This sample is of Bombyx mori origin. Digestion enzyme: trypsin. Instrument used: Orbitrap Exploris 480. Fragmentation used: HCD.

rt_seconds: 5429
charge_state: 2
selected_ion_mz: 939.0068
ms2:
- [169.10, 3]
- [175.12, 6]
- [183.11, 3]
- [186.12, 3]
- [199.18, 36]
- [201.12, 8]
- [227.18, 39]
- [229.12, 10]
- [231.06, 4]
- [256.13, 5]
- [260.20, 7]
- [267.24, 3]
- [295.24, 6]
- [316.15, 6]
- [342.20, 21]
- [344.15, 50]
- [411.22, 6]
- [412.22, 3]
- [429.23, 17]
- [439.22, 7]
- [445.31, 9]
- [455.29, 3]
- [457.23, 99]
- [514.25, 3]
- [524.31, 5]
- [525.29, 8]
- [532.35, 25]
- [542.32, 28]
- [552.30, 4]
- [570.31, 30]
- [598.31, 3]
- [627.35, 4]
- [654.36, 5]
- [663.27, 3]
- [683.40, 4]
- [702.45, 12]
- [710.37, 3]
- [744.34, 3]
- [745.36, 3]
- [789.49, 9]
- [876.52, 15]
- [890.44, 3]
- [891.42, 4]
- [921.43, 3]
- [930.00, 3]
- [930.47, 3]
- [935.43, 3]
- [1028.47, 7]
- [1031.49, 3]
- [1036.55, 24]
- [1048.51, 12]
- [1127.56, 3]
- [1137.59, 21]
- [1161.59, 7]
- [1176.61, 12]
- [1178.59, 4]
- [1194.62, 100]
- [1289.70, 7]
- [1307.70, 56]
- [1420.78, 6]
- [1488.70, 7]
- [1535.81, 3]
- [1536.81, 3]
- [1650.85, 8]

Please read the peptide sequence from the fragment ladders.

The precursor at m/z 939.0068 with charge 2+ has a neutral mass of 1875.999 Da.

y series, reading in from the C-terminus, initial value water plus a proton (19.018):
y2 260.20: +241.18 = maybe K + L/I; order not shown
y3 445.31: +185.11 = K(+57.02)
y4 532.35: +87.04 = S
y6 702.45: +170.10 = maybe A + V, or G + L/I; order not shown
y7 789.49: +87.04 = S
y8 876.52: +87.03 = S
y9 1036.55: +160.03 = C(+57.02)
y10 1137.59: +101.04 = T
y11 1194.62: +57.03 = G
y12 1307.70: +113.08 = L/I
y13 1420.78: +113.08 = L/I
y14 1535.81: +115.03 = D
y15 1650.85: +115.04 = D
From the end of the y ladder to the whole peptide (MH+): 226.16 = possibly L/I + L/I

Starting from a proton (1.007), the b series reads from the N-terminus:
b2 227.18: +226.17 = possibly L/I + L/I
b3 342.20: +115.02 = D
b4 457.23: +115.03 = D
b5 570.31: +113.08 = L/I
b6 683.40: +113.09 = L/I

Combined: [gap 226.17]DDLLGTC[+57.0215]SS[gap 170.10]SK[+57.0215][gap 241.18]. These steps give only the mass of each gap. L = Leu or Ile.

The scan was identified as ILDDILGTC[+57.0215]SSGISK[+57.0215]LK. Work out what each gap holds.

IL weighs 226.168, for the gap of 226.17.
GI weighs 170.106, for the gap of 170.10.
LK weighs 241.179, for the gap of 241.18.
The whole peptide comes to 1875.998 Da, against 1875.999 measured.

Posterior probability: 90%
Ion assignments:
183.11,internal IS-H2O
199.18,a2+
201.12,internal IS
227.18,b2+
229.12,internal LD
231.06,internal DD
260.20,y2+
342.20,b3+
344.15,internal LDD
429.23,a4+
439.22,b4-H2O+
445.31,y3+
457.23,b4+
532.35,y4+
542.32,a5+
552.30,b5-H2O+
570.31,b5+
654.36,y12++
683.40,b6+
702.45,y6+
789.49,y7+
876.52,y8+
930.00,precursor-H2O++
1036.55,y9+
1137.59,y10+
1176.61,y11-H2O+
1194.62,y11+
1289.70,y12-H2O+
1307.70,y12+
1420.78,y13+
1535.81,y14+
1536.81,y14+ M+1
1650.85,y15+